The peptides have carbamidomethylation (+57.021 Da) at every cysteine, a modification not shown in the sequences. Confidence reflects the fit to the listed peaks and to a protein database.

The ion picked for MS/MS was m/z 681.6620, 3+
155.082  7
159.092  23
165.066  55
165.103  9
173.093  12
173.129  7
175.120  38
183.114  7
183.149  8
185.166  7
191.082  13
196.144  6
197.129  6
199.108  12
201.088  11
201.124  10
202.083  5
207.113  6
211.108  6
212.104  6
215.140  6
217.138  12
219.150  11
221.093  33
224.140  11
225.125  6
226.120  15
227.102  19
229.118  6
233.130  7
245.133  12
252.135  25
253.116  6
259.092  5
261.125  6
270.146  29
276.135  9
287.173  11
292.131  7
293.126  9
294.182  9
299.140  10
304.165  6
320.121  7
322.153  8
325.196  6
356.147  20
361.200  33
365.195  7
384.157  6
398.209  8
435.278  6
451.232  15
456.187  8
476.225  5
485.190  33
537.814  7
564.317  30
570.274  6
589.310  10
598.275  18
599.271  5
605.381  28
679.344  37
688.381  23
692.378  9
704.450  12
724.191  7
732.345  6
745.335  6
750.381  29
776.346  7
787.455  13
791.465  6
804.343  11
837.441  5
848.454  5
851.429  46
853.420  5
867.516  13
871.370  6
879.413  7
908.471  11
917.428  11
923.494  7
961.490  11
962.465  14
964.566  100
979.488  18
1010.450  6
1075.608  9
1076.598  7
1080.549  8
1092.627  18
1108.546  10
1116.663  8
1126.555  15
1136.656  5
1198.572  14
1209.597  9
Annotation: y7 at 851.43, y1 at 175.12, y5 at 679.34, b2 at 221.09, internal PEEE at 485.19, y4 at 564.32, y6 at 750.38, internal PEE at 356.15, internal PEEEI at 598.28, y8 at 979.49, y3++ at 226.12, y9 at 1126.56, y3 at 451.23, y8-NH3 at 962.47, b8 at 917.43, b7 at 804.34, y9-H2O at 1108.55, a7 at 776.35, y2 at 304.17
Rank 1: YGVPEEEIFQTADLFER 0.99
PTMs: none; Molecular formula: C93H135N21O31; Monoisotopic mass: 2041.9633 Da; Mass error: +0.4 ppm; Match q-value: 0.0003; Protein's organism: Bombyx mori; Neutral mass: 2041.964 Da; Residues whose order the peaks leave open: Y1-G2, V3-E7

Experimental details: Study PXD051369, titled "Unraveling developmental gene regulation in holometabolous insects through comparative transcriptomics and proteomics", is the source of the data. Sample species: Bombyx mori. Developmental time course of the silkworm Bombyx mori covering egg, larval, pupal and adult stages, profiled by paired proteomics and 3' RNA-seq from the same whole-animal samples. Five pooled replicates per timepoint were measured by label-free single-shot proteomics to characterise stage-specific protein dynamics and compare them with transcripts and with Drosophila melanogaster. The sample: material: whole animal; time: pupa, day 3 post-pupation; stage: pupa. Proteins were cut into peptides with trypsin. Note that the data were acquired on Orbitrap Exploris 480 with HCD fragmentation.